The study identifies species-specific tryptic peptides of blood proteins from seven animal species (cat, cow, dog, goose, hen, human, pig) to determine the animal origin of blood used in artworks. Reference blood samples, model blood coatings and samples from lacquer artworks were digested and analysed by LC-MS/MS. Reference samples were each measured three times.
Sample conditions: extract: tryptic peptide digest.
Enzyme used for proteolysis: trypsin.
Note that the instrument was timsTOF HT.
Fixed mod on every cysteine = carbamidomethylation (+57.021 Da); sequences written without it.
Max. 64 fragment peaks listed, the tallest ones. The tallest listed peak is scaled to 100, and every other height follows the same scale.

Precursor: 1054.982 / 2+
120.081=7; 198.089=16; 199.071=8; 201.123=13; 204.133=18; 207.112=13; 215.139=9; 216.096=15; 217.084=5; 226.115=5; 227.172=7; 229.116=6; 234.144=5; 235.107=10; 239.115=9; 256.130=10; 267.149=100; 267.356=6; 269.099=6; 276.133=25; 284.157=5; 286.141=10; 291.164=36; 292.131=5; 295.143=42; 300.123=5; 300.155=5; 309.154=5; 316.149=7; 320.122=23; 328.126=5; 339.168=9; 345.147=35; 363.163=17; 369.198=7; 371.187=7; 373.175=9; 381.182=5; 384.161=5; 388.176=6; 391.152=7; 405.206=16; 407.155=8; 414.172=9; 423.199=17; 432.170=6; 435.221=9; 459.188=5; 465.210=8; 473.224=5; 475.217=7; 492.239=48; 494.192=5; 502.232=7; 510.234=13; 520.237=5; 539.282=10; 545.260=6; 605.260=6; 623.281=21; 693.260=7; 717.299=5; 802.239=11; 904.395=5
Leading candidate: unknown
Measured neutral mass: 2107.949 Da